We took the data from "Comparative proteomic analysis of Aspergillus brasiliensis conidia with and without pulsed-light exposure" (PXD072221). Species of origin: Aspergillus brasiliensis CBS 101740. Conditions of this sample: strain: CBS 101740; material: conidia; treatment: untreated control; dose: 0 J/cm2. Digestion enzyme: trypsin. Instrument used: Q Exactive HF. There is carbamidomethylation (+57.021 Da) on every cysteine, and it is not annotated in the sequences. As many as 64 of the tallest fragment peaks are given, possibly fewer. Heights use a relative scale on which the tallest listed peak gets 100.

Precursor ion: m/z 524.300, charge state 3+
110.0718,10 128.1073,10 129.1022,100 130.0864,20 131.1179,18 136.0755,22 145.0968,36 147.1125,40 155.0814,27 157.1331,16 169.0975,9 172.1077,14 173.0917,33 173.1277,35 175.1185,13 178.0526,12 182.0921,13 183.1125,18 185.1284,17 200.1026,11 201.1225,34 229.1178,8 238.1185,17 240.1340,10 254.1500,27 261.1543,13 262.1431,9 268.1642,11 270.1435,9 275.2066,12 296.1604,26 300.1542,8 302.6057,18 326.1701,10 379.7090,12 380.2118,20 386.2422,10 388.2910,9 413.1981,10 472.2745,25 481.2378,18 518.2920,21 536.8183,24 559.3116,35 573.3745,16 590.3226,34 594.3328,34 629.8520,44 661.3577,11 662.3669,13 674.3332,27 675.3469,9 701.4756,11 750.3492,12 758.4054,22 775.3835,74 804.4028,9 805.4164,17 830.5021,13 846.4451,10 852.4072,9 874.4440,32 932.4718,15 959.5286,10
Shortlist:
#1 QALADLEEKGQIKK - 99%
Modified residues: none | Elemental formula: C68H119N19O23 | Calculated monoisotopic mass: 1569.8726 Da | Explained intensity: 34% | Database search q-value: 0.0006 | Protein: 40S ribosomal protein S25 (ASPBRDRAFT_39634, A0A1L9US89) | Residues whose order the peaks leave open: Q1-A2, L6-E7, E8-K9, G10-Q11
Interpreted peaks: 129.1022 [y1-H2O]; 130.0864 [y1-NH3]; 147.1125 [y1]; 172.1077 [a2]; 182.0921 [b2-H2O]; 200.1026 [b2]; 275.2066 [y2]; 296.1604 [b3-NH3]; 300.1542 [int LAD]; 388.2910 [y3]; 481.2378 [b5-H2O]; 518.2920 [p-H2O 3+]; 536.8183 [y9 2+]; 573.3745 [y5]; 594.3328 [y10 2+]; 629.8520 [y11 2+]; 830.5021 [y7]; 852.4072 [b8-H2O]
Another precursor seems to contribute: ATVTDSPLDK, charge 2, m/z 523.77; its peaks: 173.0917 [b2]; 472.2745 [y4]; 674.3332 [y6]; 775.3835 [y7]; 874.4440 [y8]